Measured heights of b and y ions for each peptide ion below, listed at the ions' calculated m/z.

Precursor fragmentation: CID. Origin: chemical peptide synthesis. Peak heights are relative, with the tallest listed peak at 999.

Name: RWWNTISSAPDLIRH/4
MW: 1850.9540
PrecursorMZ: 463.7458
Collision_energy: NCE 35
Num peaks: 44
142.425 1 y3(3+)
156.077 17 y1
172.097 1 b2(2+)
180.120 1 y4(3+)
213.135 14 y3(2+)
265.137 5 b3(2+)
269.677 65 y4(2+)
303.503 1 y8(3+)
312.178 17 y2
322.159 8 b4(2+)
327.190 4 y5(2+)
332.514 31 y9(3+)
343.188 8 b2
370.208 33 y10(3+)
372.682 66 b5(2+)
375.716 46 y6(2+)
403.891 8 y11(3+)
411.235 28 y7(2+)
425.262 40 y3
429.224 288 b6(2+)
441.905 36 y12(3+)
472.741 6 b7(2+)
498.267 999 y9(2+)
516.257 2 b8(2+)
529.267 16 b3
538.346 15 y4
551.775 4 b9(2+)
554.809 102 y10(2+)
566.302 8 b14(3+)
600.301 5 b10(2+)
605.333 17 y11(2+)
643.310 33 b4
653.373 16 y5
662.354 3 y12(2+)
714.357 1 b12(2+)
744.358 82 b5
750.426 18 y6
755.394 1 y13(2+)
821.463 3 y7
848.434 1 y14(2+)
857.442 7 b6
908.495 1 y8
944.474 1 b7
995.527 1 y9

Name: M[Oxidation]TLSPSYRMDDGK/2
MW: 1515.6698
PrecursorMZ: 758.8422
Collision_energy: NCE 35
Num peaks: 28
249.090 114 b2
319.161 444 y3
361.169 32 y6(2+)
362.174 124 b3
434.188 68 y4
449.206 65 b4
486.216 41 y8(2+)
534.743 107 y9(2+)
542.252 126 b9(2+)
546.259 51 b5
565.229 69 y5
578.259 75 y10(2+)
634.801 176 y11(2+)
657.279 66 b11(2+)
685.324 201 y12(2+)
685.789 201 b12(2+)
721.330 105 y6
884.393 86 y7
952.456 113 b8
971.425 46 y8
1068.478 932 y9
1083.496 64 b9
1155.510 528 y10
1198.523 626 b10
1268.594 58 y11
1313.550 999 b11
1369.642 29 y12
1370.572 147 b12

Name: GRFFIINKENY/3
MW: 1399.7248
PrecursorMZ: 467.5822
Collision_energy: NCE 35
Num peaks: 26
181.103 3 b3(2+)
182.081 277 y1
214.130 11 b2
254.637 7 b4(2+)
277.134 7 y4(2+)
296.124 113 y2
311.179 391 b5(2+)
334.156 154 y5(2+)
361.198 23 b3
367.721 829 b6(2+)
390.698 609 y6(2+)
424.742 87 b7(2+)
425.167 77 y3
488.790 36 b8(2+)
508.267 154 b4
553.262 249 y4
553.311 249 b9(2+)
594.308 21 y9(2+)
621.351 685 b5
667.305 999 y5
672.359 19 y10(2+)
734.435 116 b6
780.389 338 y6
848.478 15 b7
893.473 8 y7
976.573 2 b8

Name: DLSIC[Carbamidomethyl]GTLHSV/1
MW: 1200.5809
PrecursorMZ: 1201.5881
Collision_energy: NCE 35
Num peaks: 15
342.177 28 y3
429.234 5 b4
455.261 36 y4
556.309 27 y5
589.265 12 b5
613.330 79 y6
646.286 12 b6
747.334 53 b7
773.361 199 y7
860.418 70 b8
886.445 89 y8
973.477 173 y9
997.477 999 b9
1084.509 918 b10
1086.561 455 y10

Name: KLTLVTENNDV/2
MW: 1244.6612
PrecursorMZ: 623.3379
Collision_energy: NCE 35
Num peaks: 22
233.113 30 y2
242.186 15 b2
343.234 50 b3
347.156 19 y3
393.242 1 b7(2+)
450.263 5 b8(2+)
456.318 123 b4
461.199 80 y4
507.285 34 b9(2+)
555.386 999 b5
564.798 772 b10(2+)
590.242 84 y5
656.434 157 b6
691.289 653 y6
785.477 134 b7
790.358 114 y7
899.520 53 b8
903.442 64 y8
1004.490 37 y9
1013.563 87 b9
1117.573 2 y10
1128.589 52 b10

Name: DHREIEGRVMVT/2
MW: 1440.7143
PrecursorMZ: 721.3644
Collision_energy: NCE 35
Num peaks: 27
219.134 1 y2
253.093 2 b2
350.174 1 y3
396.208 1 y7(2+)
409.194 2 b3
449.243 1 y4
497.247 4 b8(2+)
517.271 1 y9(2+)
538.237 12 b4
546.781 7 b9(2+)
595.322 21 y10(2+)
605.344 7 y5
612.301 6 b10(2+)
651.321 3 b5
662.365 99 y6
663.851 999 y11(2+)
780.363 17 b6
791.408 3 y7
837.385 1 b7
904.492 6 y8
993.486 1 b8
1033.535 11 y9
1092.554 1 b9
1189.636 1 y10
1223.595 1 b10
1322.663 1 b11
1326.695 1 y11

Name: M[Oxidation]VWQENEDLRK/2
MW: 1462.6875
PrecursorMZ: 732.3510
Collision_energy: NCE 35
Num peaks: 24
247.111 117 b2
303.214 92 y2
387.709 12 y6(2+)
416.298 463 y3
433.190 355 b3
452.230 25 y7(2+)
516.259 88 y8(2+)
531.325 199 y4
561.249 140 b4
609.299 999 y9(2+)
658.833 63 y10(2+)
659.298 194 b10(2+)
660.367 196 y5
690.292 328 b5
774.410 468 y6
804.334 30 b6
903.453 508 y7
933.377 87 b7
1031.512 529 y8
1048.404 165 b8
1161.488 26 b9
1217.591 563 y9
1316.659 33 y10
1317.589 94 b10

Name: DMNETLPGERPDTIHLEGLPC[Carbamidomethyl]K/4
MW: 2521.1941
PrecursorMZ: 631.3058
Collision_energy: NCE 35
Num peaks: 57
247.075 53 b2
259.144 1 y4(2+)
287.655 1 y5(2+)
318.501 1 y8(3+)
352.176 1 y6(2+)
356.195 1 y9(3+)
361.118 30 b3
404.196 8 y3
408.718 2 y7(2+)
428.220 2 y11(3+)
460.571 2 y12(3+)
477.247 11 y8(2+)
490.160 83 b4
512.605 6 y13(3+)
517.280 6 y4
533.789 3 y9(2+)
555.619 5 y14(3+)
569.598 6 b15(3+)
572.259 10 b10(2+)
574.302 43 y5
574.626 43 y15(3+)
584.313 27 y10(2+)
591.208 38 b5
606.977 839 y16(3+)
607.293 839 b16(3+)
620.785 6 b11(2+)
644.672 367 y17(3+)
650.307 3 b17(3+)
669.314 21 b18(3+)
678.354 999 y18(3+)
690.353 17 y12(2+)
703.344 11 y6
704.292 33 b6
721.369 526 y19(3+)
728.822 2 b13(2+)
739.360 3 b20(3+)
768.404 4 y13(2+)
785.364 2 b14(2+)
792.703 7 b21(3+)
801.345 50 b7
803.063 6 y21(3+)
816.428 11 y7
832.925 4 y14(2+)
853.894 1 b15(2+)
861.436 8 y15(2+)
910.436 86 b16(2+)
953.487 3 y8
966.504 8 y17(2+)
987.409 2 b9
1003.468 1 b18(2+)
1017.028 15 y18(2+)
1060.010 7 b19(2+)
1066.571 1 y9
1108.536 1 b20(2+)
1138.571 1 y20(2+)
1143.510 1 b10
1167.619 1 y10

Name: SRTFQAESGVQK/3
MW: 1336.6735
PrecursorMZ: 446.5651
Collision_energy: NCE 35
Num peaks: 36
138.089 1 y2(2+)
147.113 50 y1
173.098 8 b3(2+)
187.624 1 y3(2+)
216.134 5 y4(2+)
244.140 44 b2
246.632 23 b4(2+)
259.650 93 y5(2+)
275.171 53 y2
310.661 839 b5(2+)
324.172 228 y6(2+)
345.188 28 b3
346.180 463 b6(2+)
359.690 289 y7(2+)
374.240 60 y3
410.701 999 b7(2+)
423.719 80 y8(2+)
431.261 326 y4
454.217 107 b8(2+)
482.728 59 b9(2+)
492.257 231 b4
497.254 9 y9(2+)
518.293 911 y5
532.262 112 b10(2+)
547.777 23 y10(2+)
596.291 186 b11(2+)
620.315 278 b5
625.828 2 y11(2+)
647.336 507 y6
691.352 154 b6
718.373 688 y7
820.395 37 b7
846.432 5 y8
907.427 1 b8
964.448 6 b9
1063.517 2 b10

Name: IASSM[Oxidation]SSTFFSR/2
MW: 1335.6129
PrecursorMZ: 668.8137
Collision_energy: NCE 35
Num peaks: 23
262.151 176 y2
272.160 60 b3
359.193 26 b4
409.219 400 y3
489.721 195 y8(2+)
506.228 107 b5
533.237 100 y9(2+)
556.288 305 y4
576.753 999 y10(2+)
593.260 43 b6
612.272 223 y11(2+)
657.336 257 y5
680.292 6 b7
744.367 349 y6
781.340 33 b8
831.400 814 y7
928.408 85 b9
978.435 302 y8
1065.467 245 y9
1075.476 92 b10
1152.499 580 y10
1162.509 37 b11
1223.536 64 y11

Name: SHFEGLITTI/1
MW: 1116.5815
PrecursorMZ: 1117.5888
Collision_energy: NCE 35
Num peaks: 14
334.197 10 y3
372.167 32 b3
447.281 17 y4
501.209 61 b4
558.231 48 b5
560.365 26 y5
617.387 5 y6
671.315 569 b6
746.429 21 y7
784.399 999 b7
885.446 423 b8
893.498 57 y8
986.494 413 b9
1030.557 8 y9

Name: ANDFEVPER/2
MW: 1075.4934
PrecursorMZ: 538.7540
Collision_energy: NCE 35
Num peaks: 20
175.119 13 y1
186.087 51 b2
250.645 1 y4(2+)
301.114 114 b3
304.162 8 y2
315.166 2 y5(2+)
388.701 2 y6(2+)
401.214 999 y3
446.214 11 y7(2+)
448.183 116 b4
500.283 391 y4
503.235 34 y8(2+)
577.225 162 b5
629.325 397 y5
676.294 473 b6
773.346 5 b7
776.394 224 y6
891.421 234 y7
902.389 16 b8
1005.464 1 y8

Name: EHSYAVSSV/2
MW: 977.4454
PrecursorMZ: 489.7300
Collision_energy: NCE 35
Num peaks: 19
205.118 177 y2
267.109 5 b2
292.150 559 y3
294.624 1 b5(2+)
344.158 8 b6(2+)
354.141 6 b3
387.674 12 b7(2+)
391.219 66 y4
425.209 3 y8(2+)
431.190 158 b8(2+)
462.256 187 y5
517.204 17 b4
588.241 87 b5
625.319 6 y6
687.310 999 b6
712.351 8 y7
774.342 271 b7
849.410 1 y8
861.374 194 b8